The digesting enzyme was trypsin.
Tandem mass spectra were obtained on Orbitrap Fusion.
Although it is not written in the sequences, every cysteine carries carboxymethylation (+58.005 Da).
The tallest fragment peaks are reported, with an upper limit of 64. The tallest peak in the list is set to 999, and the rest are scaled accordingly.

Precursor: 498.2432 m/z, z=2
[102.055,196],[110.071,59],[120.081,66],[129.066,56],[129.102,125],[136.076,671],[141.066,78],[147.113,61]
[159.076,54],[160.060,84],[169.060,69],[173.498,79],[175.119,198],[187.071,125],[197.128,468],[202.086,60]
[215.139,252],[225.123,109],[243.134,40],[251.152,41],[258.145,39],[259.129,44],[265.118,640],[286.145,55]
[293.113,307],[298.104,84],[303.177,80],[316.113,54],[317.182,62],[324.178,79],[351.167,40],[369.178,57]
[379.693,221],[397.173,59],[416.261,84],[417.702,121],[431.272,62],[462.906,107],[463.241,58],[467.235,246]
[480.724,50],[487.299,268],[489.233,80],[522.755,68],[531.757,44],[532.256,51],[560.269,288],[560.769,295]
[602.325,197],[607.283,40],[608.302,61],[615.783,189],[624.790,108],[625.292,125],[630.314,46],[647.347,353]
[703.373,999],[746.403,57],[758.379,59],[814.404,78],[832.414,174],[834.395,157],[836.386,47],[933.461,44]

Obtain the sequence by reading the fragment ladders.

Converting the precursor at m/z 498.2432 (2+) to neutral mass gives 994.472 Da.

y series, read from the C-terminus, starting from water plus a proton (19.018):
y1 175.119: +156.101 = R
y2 303.177: +128.058 = Q
y3 416.261: +113.084 = L/I
y4 487.299: +71.038 = A
y5 602.325: +115.026 = D
y6 703.373: +101.048 = T
y7 832.414: +129.041 = E
MH+ minus the last y ion: 163.07 = Y

Peptide match YETDAIQR; calc. mass 994.472 Da. Telling L from I takes more than these masses.

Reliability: confident
Marked peaks: {"immonium E": 102.055, "immonium Y": 136.076, "int(DA-CO)": 159.076, "y1": 175.119, "int(DA)": 187.071, "a2": 265.118, "b2": 293.113, "y2": 303.177, "y3": 416.261, "y4": 487.299, "precursor-H2O^2+": 489.233, "y5": 602.325, "y6": 703.373, "y7-H2O": 814.404, "y7": 832.414}